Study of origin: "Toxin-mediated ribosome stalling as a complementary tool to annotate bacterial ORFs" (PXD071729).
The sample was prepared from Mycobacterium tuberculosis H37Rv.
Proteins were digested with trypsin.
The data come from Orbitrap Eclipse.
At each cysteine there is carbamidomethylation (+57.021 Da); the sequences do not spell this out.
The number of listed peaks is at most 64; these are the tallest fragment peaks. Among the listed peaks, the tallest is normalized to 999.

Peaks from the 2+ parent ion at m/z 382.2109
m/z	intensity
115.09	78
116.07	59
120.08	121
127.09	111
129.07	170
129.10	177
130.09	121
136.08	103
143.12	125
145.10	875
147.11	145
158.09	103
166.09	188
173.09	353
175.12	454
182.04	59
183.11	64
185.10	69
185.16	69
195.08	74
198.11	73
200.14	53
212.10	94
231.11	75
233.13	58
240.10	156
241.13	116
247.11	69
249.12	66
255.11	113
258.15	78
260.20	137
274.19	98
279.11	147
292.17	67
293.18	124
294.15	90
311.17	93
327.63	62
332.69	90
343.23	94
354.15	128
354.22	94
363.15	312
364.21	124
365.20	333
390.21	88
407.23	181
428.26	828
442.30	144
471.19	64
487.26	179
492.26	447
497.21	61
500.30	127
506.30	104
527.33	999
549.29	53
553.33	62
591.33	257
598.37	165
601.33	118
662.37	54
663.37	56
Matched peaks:
175.12: y1
492.26: y4
591.33: y5
662.37: y6
173.09: b2
158.09: y1-NH3
258.15: y2-CH4SO
428.26: y4-CH4SO
527.33: y5-CH4SO
598.37: y6-CH4SO
311.17: b4-H2O
145.10: a2
Possible peptides: {"TAVGIM[Oxidation]R": "95%"}
Modifications: oxidation on M6; Error: +1.9 ppm; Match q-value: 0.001; Organism: Mycobacterium tuberculosis; Measured neutral mass: 762.407 Da